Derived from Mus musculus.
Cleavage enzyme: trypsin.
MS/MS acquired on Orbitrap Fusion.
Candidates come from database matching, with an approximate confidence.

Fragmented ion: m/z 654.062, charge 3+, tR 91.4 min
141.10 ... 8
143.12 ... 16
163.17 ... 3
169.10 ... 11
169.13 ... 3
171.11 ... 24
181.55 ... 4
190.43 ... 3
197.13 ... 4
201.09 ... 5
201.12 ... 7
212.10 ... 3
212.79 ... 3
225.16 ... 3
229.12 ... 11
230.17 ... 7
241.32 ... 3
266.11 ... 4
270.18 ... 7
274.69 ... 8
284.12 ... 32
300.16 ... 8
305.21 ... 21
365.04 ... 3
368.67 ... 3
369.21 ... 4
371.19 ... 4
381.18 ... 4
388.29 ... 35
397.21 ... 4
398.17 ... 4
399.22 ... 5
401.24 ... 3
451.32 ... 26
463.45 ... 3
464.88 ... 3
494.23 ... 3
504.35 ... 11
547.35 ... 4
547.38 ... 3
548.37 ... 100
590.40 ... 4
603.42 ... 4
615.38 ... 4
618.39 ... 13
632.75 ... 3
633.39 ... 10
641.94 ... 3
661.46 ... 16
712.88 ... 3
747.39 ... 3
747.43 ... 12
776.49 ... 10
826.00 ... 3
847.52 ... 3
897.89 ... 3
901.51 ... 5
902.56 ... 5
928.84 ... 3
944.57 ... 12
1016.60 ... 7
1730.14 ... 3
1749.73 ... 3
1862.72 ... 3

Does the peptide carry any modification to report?
Yes, this peptide has a TMTpro tag on K6 and a TMTpro tag on K13.

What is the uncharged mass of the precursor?
That works out to 1959.164 Da: (m/z − 1.00728) × 3.

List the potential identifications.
{"VAVEAK(tmtpro)NPADLPK(tmtpro)": "confident, 99%"}

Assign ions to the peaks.
141.10 PA-CO internal
143.12 a2
169.10 PA internal
171.11 b2
201.09 EA internal
201.12 VE-CO internal
212.10 NP internal
229.12 VE internal
270.18 b3
274.69 y2^2+
284.12 PAD internal
300.16 AVE internal
305.21 cleaved tag
371.19 AVEA internal
397.21 PADL internal
398.17 NPAD internal
399.22 b4
451.32 y1
504.35 AK(tmtpro) internal
547.35 K(tmtpro)N internal
548.37 y2
615.38 EAK(tmtpro)-H2O internal
618.39 AK(tmtpro)N internal
633.39 EAK(tmtpro) internal
661.46 y3
747.43 EAK(tmtpro)N internal
776.49 y4
847.52 y5
902.56 b6
944.57 y6
1016.60 b7

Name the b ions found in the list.
b2, b3, b4, b6 and b7.

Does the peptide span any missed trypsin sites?
Uncut after K6; total 1.

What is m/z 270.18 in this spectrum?
The peak at m/z 270.18 belongs to b3, i.e. the first 3 residues (VAV), charge 1+.